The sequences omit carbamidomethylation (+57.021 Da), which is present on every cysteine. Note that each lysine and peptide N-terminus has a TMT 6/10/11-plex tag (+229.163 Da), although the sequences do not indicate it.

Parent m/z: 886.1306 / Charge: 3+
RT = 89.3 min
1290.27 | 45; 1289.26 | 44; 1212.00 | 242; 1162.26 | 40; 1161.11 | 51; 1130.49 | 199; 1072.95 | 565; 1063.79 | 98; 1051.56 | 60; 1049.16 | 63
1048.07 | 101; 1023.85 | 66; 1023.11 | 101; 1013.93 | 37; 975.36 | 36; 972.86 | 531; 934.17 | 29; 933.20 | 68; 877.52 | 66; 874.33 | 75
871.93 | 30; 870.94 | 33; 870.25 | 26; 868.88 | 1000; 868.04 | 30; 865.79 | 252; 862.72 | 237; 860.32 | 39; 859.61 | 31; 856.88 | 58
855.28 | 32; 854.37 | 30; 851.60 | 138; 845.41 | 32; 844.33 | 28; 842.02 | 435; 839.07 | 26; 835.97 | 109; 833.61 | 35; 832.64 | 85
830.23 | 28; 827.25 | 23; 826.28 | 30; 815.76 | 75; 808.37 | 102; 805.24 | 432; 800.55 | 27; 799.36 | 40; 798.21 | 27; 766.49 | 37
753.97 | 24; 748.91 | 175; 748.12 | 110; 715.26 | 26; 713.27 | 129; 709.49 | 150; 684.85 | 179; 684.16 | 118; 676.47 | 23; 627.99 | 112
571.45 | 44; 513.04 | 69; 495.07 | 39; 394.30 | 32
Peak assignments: 394.30 (b3++), 513.04 (y4), 627.99 (b7++), 684.85 (b8++), 713.27 (y6), 748.91 (b9++), 805.24 (b10++), 862.72 (b11++), 972.86 (b13++), 1023.11 (b14++), 1063.79 (b15-H2O++), 1072.95 (b15++), 1130.49 (b16++), 1212.00 (b17++)
Call: KAEPQELLQLDGYTVDYTD (0.99)
Formula: C113[13C]8H188N24[15N]2O40; Theoretical neutral mass: 2655.3685 Da; Precursor mass error: +0.5 ppm; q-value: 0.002; Observed mass: 2655.370 Da; Cleavage: one end was not made by the enzyme; Order not fixed by the main ion series: K1-E3, P4-L7, G12-Y13, T18-D19

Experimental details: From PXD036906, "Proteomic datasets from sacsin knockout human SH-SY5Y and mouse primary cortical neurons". This sample is of Mus musculus origin. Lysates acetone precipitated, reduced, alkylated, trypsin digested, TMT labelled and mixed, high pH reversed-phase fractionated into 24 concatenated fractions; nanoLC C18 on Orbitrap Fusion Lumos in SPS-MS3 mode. The digesting enzyme was trypsin. The method of fragmentation was CID. Expect fragment mass errors of up to 0.5 m/z.